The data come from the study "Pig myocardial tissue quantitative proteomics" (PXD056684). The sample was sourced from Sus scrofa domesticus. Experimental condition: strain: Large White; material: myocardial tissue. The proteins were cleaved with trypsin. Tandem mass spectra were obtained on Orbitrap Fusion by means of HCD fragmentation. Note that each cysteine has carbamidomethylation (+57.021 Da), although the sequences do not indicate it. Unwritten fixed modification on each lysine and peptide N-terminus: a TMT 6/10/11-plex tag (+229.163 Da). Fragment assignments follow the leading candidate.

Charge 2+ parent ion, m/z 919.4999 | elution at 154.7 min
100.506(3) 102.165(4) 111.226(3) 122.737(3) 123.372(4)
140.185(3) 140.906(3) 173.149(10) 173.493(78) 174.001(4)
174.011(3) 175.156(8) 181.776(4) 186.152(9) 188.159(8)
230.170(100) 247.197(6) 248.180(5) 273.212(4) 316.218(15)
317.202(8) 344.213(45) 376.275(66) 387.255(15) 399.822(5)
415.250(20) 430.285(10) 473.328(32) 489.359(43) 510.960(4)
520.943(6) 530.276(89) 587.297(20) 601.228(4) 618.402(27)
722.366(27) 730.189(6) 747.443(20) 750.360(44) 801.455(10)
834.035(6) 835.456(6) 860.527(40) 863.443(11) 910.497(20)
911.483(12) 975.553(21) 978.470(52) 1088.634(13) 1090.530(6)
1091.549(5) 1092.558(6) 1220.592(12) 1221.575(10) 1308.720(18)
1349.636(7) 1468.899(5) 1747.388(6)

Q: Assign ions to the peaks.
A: 376.275 -> y1 +K | 489.359 -> y2 +L | 618.402 -> y3 +E | 747.443 -> y4 +E | 860.527 -> y5 +L | 975.553 -> y6 +D | 1088.634 -> y7 +I | 1308.720 -> y9 +GY | 344.213 -> b1 +N | 415.250 -> b2 +A | 530.276 -> b3 +D | 587.297 -> b4 +G | 750.360 -> b5 +Y | 863.443 -> b6 +I | 978.470 -> b7 +D | 1091.549 -> b8 +L | 1220.592 -> b9 +E | 1349.636 -> b10 +E | 316.218 -> a1 | 387.255 -> a2 | 722.366 -> a5 | 910.497 -> prec-H2O++ | 230.170 -> intact tag | 1092.558 -> b8 M+1

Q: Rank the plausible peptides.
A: NADGYIDLEELK
ID confidence: 99%

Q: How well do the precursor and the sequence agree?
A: m/z calculated: 919.5010. Resulting error: -1.2 ppm.

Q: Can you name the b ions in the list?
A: b1, b2, b3, b4, b5, b6, b7, b8, b9 and b10.